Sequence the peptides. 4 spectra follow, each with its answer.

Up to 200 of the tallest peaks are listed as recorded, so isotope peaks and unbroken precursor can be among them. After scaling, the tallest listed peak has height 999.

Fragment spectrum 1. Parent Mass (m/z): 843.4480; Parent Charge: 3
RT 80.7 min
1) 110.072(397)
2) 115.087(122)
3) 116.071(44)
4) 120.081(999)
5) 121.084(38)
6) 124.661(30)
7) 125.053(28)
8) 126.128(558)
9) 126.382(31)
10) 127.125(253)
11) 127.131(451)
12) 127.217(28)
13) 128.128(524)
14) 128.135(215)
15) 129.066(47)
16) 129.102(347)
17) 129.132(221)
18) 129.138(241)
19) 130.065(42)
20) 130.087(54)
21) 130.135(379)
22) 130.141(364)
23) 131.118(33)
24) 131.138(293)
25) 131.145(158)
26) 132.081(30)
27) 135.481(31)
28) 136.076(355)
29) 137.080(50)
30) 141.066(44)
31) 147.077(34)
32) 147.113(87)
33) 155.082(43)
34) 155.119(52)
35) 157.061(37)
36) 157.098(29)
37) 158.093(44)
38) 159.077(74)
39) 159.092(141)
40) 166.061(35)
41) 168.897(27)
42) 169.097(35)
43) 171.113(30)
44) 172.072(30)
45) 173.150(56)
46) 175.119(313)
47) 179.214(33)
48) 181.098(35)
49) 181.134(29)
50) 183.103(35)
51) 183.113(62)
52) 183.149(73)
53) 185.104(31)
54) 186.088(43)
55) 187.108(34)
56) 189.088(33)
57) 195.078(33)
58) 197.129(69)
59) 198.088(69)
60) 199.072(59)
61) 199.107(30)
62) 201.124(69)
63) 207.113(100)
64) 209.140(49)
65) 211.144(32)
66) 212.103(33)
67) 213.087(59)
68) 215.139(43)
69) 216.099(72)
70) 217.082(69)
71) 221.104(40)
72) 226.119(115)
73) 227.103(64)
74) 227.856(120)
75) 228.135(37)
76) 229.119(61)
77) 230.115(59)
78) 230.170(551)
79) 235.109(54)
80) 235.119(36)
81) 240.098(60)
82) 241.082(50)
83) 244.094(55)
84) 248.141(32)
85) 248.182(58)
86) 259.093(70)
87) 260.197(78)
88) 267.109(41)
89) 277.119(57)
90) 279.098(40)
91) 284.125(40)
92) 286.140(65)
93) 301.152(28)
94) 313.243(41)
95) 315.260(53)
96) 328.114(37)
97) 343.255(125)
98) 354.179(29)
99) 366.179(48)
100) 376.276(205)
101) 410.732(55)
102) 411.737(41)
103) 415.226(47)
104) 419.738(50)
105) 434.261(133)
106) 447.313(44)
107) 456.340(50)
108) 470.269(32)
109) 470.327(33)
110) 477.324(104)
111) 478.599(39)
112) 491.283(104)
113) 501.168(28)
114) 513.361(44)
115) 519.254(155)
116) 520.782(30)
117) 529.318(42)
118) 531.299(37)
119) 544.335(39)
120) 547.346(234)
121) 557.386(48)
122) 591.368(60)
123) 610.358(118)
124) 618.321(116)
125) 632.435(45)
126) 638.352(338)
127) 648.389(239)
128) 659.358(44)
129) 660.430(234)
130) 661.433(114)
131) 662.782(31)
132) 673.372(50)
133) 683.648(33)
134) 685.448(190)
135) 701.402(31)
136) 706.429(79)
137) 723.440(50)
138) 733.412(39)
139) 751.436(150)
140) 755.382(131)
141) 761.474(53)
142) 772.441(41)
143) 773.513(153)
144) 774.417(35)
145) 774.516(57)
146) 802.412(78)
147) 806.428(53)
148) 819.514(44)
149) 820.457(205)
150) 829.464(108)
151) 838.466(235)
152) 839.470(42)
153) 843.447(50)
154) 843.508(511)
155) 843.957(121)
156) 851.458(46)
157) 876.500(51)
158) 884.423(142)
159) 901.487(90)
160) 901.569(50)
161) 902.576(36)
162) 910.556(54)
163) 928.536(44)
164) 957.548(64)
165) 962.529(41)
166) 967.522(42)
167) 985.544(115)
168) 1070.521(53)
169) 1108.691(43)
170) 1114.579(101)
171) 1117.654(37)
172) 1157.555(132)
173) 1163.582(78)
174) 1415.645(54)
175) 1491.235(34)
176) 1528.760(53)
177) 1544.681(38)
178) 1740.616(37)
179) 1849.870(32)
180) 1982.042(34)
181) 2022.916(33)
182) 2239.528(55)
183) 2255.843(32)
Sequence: [TMT6plex]-FGIILQSEQYDEDIGNTK[TMT6plex]
Assignment confidence: firm
Elemental formula: C107[13C]8H180N24[15N]2O37; Precursor error: +0.4 ppm; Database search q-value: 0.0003; Protein match: Polycomb protein PHO (pho, Q8ST83); Taxon: Drosophila melanogaster; Precursor neutral mass: 2527.322 Da
Fragment matches:
376.276  y(1)
477.324  y(2)
591.368  y(3)
648.389  y(4)
761.474  y(5)
876.500  y(6)
434.261  b(2)
547.346  b(3)
660.430  b(4)
773.513  b(5)
901.569  b(6)
1117.654  b(8)
632.435  a(4)
843.447  parent+++
286.140  internal DIG
120.081  immonium F
136.076  immonium Y
230.170  whole tag
126.128  reporter
127.125  reporter
127.131  reporter
128.128  reporter
128.135  reporter
129.132  reporter
129.138  reporter
130.135  reporter
130.141  reporter
131.138  reporter
131.145  reporter
121.084  immonium F 13C
137.080  immonium Y 13C
661.433  b(4) 13C
774.516  b(5) 13C
902.576  b(6) 13C

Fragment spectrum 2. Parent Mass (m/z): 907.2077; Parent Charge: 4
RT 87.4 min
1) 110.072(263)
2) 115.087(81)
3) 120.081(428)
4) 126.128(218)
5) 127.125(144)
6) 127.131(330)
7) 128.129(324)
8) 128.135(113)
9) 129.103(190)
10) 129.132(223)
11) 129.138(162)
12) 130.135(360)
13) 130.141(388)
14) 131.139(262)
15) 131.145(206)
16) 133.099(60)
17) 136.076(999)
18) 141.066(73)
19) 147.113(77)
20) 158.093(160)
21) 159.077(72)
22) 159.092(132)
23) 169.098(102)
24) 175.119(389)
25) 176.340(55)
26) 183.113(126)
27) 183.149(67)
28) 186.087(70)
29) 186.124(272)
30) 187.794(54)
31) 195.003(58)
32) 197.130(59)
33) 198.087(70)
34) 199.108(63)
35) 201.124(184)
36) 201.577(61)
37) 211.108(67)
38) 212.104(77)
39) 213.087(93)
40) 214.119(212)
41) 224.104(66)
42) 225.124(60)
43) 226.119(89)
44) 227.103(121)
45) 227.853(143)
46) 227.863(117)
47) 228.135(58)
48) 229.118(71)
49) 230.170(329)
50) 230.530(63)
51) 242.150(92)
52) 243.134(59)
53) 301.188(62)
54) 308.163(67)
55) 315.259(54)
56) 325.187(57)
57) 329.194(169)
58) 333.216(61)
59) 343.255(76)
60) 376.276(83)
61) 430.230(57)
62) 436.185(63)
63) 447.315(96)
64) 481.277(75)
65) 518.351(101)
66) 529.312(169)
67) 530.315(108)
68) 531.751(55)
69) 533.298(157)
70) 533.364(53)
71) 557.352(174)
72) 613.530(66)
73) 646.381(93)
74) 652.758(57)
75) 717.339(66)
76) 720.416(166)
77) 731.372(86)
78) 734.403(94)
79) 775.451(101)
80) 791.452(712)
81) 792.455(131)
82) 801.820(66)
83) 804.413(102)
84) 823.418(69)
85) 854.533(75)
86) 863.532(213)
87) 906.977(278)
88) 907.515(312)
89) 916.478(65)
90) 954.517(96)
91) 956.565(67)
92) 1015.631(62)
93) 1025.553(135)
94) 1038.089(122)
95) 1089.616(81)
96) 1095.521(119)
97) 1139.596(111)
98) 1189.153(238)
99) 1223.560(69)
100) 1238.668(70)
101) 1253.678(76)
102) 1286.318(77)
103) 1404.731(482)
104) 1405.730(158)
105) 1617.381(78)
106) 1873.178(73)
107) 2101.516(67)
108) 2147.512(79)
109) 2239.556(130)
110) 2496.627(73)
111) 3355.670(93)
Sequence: [TMT6plex]-VIDYAYANVIQSEPEYHPVLFSEASWNVR
Assignment confidence: good
Elemental formula: C165[13C]4H246N39[15N]O49; Precursor error: -2.1 ppm; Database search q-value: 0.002; Protein match: Brahma associated protein 55kD (Bap55, Q7K012); Taxon: Drosophila melanogaster; Precursor neutral mass: 3624.802 Da
Fragment matches:
175.119  y(1)
1095.521  y(9)
1404.731  y(12)
557.352  b(3)
720.416  b(4)
791.452  b(5)
954.517  b(6)
1025.553  b(7)
1139.596  b(8)
1238.668  b(9)
158.093  y(1)-NH3
110.072  immonium H
120.081  immonium F
136.076  immonium Y
159.092  immonium W
230.170  whole tag
126.128  reporter
127.125  reporter
127.131  reporter
128.129  reporter
128.135  reporter
129.132  reporter
129.138  reporter
130.135  reporter
130.141  reporter
131.139  reporter
131.145  reporter
792.455  b(5) 13C
1405.730  y(12) 13C

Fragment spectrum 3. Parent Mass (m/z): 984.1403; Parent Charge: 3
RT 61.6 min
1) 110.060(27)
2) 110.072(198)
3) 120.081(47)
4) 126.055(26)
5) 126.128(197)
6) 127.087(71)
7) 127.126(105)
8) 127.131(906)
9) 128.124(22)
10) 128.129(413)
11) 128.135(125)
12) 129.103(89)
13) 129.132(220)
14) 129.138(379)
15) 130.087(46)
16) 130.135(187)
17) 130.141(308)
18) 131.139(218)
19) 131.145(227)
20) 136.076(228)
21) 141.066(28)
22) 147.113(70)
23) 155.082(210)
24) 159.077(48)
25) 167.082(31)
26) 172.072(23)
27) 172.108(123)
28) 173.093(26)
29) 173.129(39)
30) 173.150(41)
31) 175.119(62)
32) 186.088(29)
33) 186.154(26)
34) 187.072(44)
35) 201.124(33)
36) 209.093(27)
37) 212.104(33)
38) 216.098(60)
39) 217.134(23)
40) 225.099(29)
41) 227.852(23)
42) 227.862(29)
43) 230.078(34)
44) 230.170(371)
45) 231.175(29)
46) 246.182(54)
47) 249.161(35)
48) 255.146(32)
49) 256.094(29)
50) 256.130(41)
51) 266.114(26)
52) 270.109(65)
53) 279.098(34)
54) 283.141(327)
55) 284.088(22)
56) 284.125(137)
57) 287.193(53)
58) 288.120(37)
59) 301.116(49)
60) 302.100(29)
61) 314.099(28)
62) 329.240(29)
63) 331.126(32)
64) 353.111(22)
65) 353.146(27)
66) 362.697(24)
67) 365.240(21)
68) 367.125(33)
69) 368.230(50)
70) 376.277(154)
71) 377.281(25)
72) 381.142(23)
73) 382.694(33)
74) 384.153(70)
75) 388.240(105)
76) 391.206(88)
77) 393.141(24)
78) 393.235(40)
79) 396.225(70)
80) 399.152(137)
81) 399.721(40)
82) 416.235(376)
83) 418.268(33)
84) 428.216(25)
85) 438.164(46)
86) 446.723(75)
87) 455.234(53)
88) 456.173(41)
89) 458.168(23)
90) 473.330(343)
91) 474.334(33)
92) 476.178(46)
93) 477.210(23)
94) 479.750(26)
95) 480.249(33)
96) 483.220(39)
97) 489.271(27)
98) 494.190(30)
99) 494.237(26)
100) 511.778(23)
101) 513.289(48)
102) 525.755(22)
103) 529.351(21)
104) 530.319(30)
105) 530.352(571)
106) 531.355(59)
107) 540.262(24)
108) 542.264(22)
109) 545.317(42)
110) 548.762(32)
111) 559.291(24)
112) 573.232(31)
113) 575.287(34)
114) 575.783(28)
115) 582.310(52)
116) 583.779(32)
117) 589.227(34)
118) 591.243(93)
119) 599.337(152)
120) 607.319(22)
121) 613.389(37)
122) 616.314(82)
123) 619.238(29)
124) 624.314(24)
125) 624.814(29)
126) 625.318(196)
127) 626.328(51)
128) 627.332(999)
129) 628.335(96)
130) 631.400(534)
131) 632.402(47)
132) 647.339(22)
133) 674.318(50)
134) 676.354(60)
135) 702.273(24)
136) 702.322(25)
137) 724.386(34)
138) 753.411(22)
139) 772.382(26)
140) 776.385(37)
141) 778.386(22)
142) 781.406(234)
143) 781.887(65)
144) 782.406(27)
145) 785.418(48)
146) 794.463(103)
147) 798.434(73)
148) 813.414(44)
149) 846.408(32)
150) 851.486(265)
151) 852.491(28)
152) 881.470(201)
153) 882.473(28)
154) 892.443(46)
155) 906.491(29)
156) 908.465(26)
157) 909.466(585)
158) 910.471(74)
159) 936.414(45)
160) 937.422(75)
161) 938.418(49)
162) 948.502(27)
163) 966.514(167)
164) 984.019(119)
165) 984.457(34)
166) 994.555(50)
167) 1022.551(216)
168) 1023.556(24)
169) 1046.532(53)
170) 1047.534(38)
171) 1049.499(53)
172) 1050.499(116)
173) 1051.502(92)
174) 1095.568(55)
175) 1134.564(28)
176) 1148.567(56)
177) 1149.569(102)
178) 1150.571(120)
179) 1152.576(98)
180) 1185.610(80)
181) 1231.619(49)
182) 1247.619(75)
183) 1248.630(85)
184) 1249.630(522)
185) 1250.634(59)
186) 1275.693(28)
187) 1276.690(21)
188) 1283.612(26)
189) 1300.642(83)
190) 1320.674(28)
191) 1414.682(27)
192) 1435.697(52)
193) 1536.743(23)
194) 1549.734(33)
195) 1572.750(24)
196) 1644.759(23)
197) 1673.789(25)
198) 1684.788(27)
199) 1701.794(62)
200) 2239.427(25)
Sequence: [TMT6plex]-GEPNPGQIYDNTGEPGEDGYTGPK[TMT6plex]
Assignment confidence: firm
Elemental formula: C122[13C]8H194N30[15N]2O46; Precursor error: -1.5 ppm; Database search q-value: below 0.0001; Precursor neutral mass: 2949.399 Da
Fragment matches:
376.277  y(1)
473.330  y(2)
530.352  y(3)
631.400  y(4)
794.463  y(5)
851.486  y(6)
966.514  y(7)
1152.576  y(9)
1249.630  y(10)
625.318  y(10)++
1435.697  y(12)
1536.743  y(13)
287.193  b(1)
416.235  b(2)
513.289  b(3)
627.332  b(4)
724.386  b(5)
781.406  b(6)
909.466  b(7)
1022.551  b(8)
1185.610  b(9)
1300.642  b(10)
1414.682  b(11)
1572.750  b(13)
1701.794  b(14)
613.389  y(4)-H2O
948.502  y(7)-H2O
1134.564  y(9)-H2O
1231.619  y(10)-H2O
616.314  y(10)-H2O++
892.443  b(7)-NH3
1283.612  b(10)-NH3
388.240  a(2)
599.337  a(4)
753.411  a(6)
881.470  a(7)
994.555  a(8)
127.087  internal PG-CO
141.066  internal TG-H2O
155.082  internal PG
159.077  internal TG
186.088  internal GQ
187.072  internal GE
212.104  internal PN
216.098  internal NT
230.078  internal DN
256.130  internal TGP
266.114  internal GEP-H2O
270.109  internal TGE-H2O
279.098  internal YD
283.141  internal PGQ
284.088  internal GED-H2O
284.125  internal GEP
288.120  internal TGE
302.100  internal GED
331.126  internal DNT
393.141  internal YDN
396.225  internal PGQI
399.152  internal PGED
456.173  internal PGEDG
494.190  internal YDNT
494.237  internal PNPGQ
559.291  internal PGQIY
607.319  internal PNPGQI
619.238  internal PGEDGY
674.318  internal PGQIYD
136.076  immonium Y
230.170  whole tag
126.128  reporter
127.126  reporter
127.131  reporter
128.124  reporter
128.129  reporter
128.135  reporter
129.132  reporter
129.138  reporter
130.135  reporter
130.141  reporter
131.139  reporter
131.145  reporter
231.175  whole tag 13C
377.281  y(1) 13C
474.334  y(2) 13C
531.355  y(3) 13C
628.335  b(4) 13C
632.402  y(4) 13C
782.406  b(6) 13C
852.491  y(6) 13C
882.473  a(7) 13C
910.471  b(7) 13C
1023.556  b(8) 13C
1250.634  y(10) 13C

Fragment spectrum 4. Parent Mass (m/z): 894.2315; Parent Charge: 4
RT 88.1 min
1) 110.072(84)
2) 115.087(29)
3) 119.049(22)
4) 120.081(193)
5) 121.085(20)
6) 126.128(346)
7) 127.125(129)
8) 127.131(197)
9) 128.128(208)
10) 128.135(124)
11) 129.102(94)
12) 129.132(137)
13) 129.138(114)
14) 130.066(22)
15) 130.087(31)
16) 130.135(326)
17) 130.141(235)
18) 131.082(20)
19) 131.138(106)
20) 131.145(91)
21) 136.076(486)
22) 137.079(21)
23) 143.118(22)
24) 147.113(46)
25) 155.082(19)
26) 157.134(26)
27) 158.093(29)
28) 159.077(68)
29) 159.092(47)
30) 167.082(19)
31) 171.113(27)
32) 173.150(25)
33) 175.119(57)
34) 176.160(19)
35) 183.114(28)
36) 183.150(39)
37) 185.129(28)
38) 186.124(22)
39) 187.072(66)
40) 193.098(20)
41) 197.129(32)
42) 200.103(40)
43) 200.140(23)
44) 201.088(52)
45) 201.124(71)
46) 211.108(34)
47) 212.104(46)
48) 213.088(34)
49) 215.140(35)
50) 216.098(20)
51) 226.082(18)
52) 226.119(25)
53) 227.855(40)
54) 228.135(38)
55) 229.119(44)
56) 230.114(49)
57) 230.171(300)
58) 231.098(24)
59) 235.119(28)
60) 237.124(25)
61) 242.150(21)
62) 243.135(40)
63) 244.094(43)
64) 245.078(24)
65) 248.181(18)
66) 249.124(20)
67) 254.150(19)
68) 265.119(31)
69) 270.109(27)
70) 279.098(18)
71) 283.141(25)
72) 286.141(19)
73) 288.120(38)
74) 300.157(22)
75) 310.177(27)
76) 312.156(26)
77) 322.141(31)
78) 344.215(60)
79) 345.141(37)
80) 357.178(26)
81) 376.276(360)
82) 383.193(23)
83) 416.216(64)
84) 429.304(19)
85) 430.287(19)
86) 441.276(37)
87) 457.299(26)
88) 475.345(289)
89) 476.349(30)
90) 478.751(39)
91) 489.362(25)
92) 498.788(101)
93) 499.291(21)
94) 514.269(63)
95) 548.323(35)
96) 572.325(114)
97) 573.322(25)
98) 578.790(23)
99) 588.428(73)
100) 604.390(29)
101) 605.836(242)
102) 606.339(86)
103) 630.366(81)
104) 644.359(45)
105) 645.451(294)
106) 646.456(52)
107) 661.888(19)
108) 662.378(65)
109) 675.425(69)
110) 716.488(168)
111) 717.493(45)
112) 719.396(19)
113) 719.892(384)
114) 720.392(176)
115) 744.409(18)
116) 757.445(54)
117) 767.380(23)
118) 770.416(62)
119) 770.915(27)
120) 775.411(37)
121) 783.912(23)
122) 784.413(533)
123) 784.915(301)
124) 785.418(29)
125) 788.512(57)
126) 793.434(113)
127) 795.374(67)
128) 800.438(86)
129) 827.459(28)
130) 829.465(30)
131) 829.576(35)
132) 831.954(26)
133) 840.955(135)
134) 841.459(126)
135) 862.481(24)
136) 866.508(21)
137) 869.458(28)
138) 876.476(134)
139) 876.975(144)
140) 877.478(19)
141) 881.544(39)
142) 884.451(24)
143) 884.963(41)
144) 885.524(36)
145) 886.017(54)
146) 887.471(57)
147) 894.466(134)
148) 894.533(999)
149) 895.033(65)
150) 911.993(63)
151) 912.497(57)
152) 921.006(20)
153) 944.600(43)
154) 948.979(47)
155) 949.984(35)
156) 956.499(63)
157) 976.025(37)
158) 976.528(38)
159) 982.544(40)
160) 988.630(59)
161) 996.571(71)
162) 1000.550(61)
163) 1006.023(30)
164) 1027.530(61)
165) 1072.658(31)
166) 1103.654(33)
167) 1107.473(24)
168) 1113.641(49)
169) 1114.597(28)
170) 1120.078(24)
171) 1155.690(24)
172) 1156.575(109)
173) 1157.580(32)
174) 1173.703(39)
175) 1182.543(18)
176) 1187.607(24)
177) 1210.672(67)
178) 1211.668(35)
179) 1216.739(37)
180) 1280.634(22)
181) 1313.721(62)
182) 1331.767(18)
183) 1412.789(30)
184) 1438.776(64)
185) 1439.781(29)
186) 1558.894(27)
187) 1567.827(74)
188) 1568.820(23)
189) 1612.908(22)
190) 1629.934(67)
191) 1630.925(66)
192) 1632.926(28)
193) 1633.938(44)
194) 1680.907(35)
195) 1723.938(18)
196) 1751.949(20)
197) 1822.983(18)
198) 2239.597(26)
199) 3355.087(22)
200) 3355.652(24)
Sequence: [TMT6plex]-RPVLADDVDLDEIAAQTEGYTGADLAGLVK[TMT6plex]
Assignment confidence: firm
Elemental formula: C151[13C]8H259N37[15N]2O53; Precursor error: -0.3 ppm; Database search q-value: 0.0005; Protein match: Smallminded, isoform A (smid, Q9VS62); Taxon: Drosophila melanogaster; Precursor neutral mass: 3572.897 Da
Fragment matches:
376.276  y(1)
475.345  y(2)
588.428  y(3)
645.451  y(4)
716.488  y(5)
829.576  y(6)
944.600  y(7)
1072.658  y(9)
1173.703  y(10)
881.544  b(6)
441.276  b(6)++
996.571  b(7)
498.788  b(7)++
548.323  b(8)++
1210.672  b(9)
605.836  b(9)++
662.378  b(10)++
1438.776  b(11)
719.892  b(11)++
1567.827  b(12)
784.413  b(12)++
1680.907  b(13)
840.955  b(13)++
1751.949  b(14)
876.476  b(14)++
1822.983  b(15)
911.993  b(15)++
976.025  b(16)++
1155.690  y(10)-H2O
775.411  b(12)-H2O++
831.954  b(13)-H2O++
1723.938  a(14)
131.082  internal TG-CO
143.118  internal GL-CO
157.134  internal LA-CO
159.077  internal TG
171.113  internal GL
185.129  internal LA
187.072  internal AD
197.129  internal PV
200.103  internal AQ
201.124  internal DL-CO
212.104  internal QT-H2O
213.088  internal TE-H2O
215.140  internal EI-CO
229.119  internal DL
230.114  internal QT
231.098  internal TE
237.124  internal YT-CO
242.150  internal LAG
243.135  internal EI
244.094  internal GAD
245.078  internal DE
265.119  internal YT
270.109  internal TEG-H2O
288.120  internal TEG
300.157  internal LAD
322.141  internal GYT
345.141  internal TGAD
357.178  internal GADL
136.076  immonium Y
230.171  whole tag
126.128  reporter
127.125  reporter
127.131  reporter
128.128  reporter
128.135  reporter
129.132  reporter
129.138  reporter
130.135  reporter
130.141  reporter
131.138  reporter
131.145  reporter
137.079  immonium Y 13C
476.349  y(2) 13C
499.291  b(7)++ 13C
606.339  b(9)++ 13C
646.456  y(4) 13C
717.493  y(5) 13C
720.392  b(11)++ 13C
784.915  b(12)++ 13C
785.418  b(12)++ 13C2
841.459  b(13)++ 13C
876.975  b(14)++ 13C
877.478  b(14)++ 13C2
912.497  b(15)++ 13C
976.528  b(16)++ 13C
1211.668  b(9) 13C
1439.781  b(11) 13C
1568.820  b(12) 13C

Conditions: Sample: Drosophila melanogaster. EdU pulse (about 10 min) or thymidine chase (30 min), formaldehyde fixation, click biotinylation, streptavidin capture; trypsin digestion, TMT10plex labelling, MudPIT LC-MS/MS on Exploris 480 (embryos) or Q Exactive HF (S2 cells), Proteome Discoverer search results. Conditions of this sample: extract: iPOND streptavidin pull-down of EdU-labelled nascent chromatin; multiplexed conditions: EdU pulse and thymidine chase replicates. Protein digestion was performed with trypsin. Fragmentation technique: HCD.